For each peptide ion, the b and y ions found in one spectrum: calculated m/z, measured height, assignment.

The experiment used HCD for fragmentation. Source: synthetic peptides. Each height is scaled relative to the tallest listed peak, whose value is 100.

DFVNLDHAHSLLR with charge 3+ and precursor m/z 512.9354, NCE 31
175.1190	14	y1
263.1026	48	b2
288.2030	5	y2
313.1927	3	y5++
348.7112	2	y6++
362.1711	5	b3
401.2871	6	y3
417.2407	32	y7++
474.7541	21	y8++
488.3191	17	y4
531.2961	25	y9++
588.3176	94	y10++
625.3780	33	y5
637.8518	100	y11++
696.4152	26	y6
711.3860	2	y12++
833.4741	15	y7
948.5010	13	y8
1061.5851	3	y9

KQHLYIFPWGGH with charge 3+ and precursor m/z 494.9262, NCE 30
156.0768	17	y1
213.0982	7	y2
254.1555	1	b4++
257.1608	1	b2
270.1197	27	y3
277.1295	53	y5++
335.6872	21	b5++
350.6637	14	y6++
392.2292	26	b6++
394.2197	6	b3
407.2057	4	y7++
456.1990	26	y4
465.7634	20	b7++
507.3038	11	b4
514.2898	2	b8++
553.2518	100	y5
670.3671	24	b5
700.3202	18	y6
783.4512	22	b6
813.4042	4	y7
930.5196	8	b7

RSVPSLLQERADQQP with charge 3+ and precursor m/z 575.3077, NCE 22
116.0706	43	y1
244.1292	2	y2
320.6925	2	b6++
377.2345	10	b7++
441.2638	2	b8++
505.7851	2	b9++
527.2936	3	b5
583.8356	4	b10++
619.3542	5	b11++
640.3777	20	b6
676.8677	16	b12++
740.8914	44	y13++
753.4617	4	b7
804.9263	100	b14++
843.3955	1	y7
971.4541	2	y8

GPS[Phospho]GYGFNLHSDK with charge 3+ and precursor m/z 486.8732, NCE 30
147.1128	44	y1
155.0815	62	b2
243.6190	14	y4++
262.1397	9	y2
300.1610	14	y5++
322.0799	16	b3
349.1718	84	y3
357.1825	16	y6++
430.7167	29	y7++
459.2274	100	y8++
486.2307	81	y4
540.7591	40	y9++
569.2698	49	y10++
599.3148	35	y5
652.7690	6	y11++
713.3577	71	y6
860.4261	27	y7
917.4476	89	y8

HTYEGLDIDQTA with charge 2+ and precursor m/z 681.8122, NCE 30
191.1026	48	y2
239.1139	29	b2
319.1612	4	y3
402.1772	5	b3
408.6798	9	b7++
434.1881	5	y4
465.2218	5	b8++
531.2198	15	b4
588.2413	13	b5
637.2884	10	b11++
701.3253	30	b6
816.3522	100	b7
929.4363	39	b8
1044.4633	36	b9
1172.5219	25	b10

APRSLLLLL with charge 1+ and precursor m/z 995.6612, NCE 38
169.0972	19	b2
325.1983	100	b3
412.2303	41	b4
525.3143	33	b5
638.3984	67	b6
751.4825	67	b7
827.5713	30	y7
864.5665	56	b8
924.6241	30	y8

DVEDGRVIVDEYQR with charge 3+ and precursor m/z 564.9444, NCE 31
175.1190	10	y1
215.1026	15	b2
303.1775	2	y2
344.1452	2	b3
466.2408	6	y3
595.2834	14	y4
617.8306	31	y10++
672.2947	2	b6
675.3441	31	y11++
710.3104	14	y5
739.8654	100	y12++
771.3632	7	b7
809.3788	9	y6
884.4472	9	b8
922.4629	2	y7
1021.5313	1	y8

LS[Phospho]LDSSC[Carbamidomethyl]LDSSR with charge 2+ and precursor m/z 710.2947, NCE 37
175.1190	17	y1
262.1510	7	y2
281.0897	7	b2
349.1830	64	y3
369.1660	2	y6++
464.2100	26	y4
577.2940	27	y5
737.3246	43	y6
824.3567	54	y7
911.3887	100	y8
1026.4156	65	y9
1139.4998	12	y10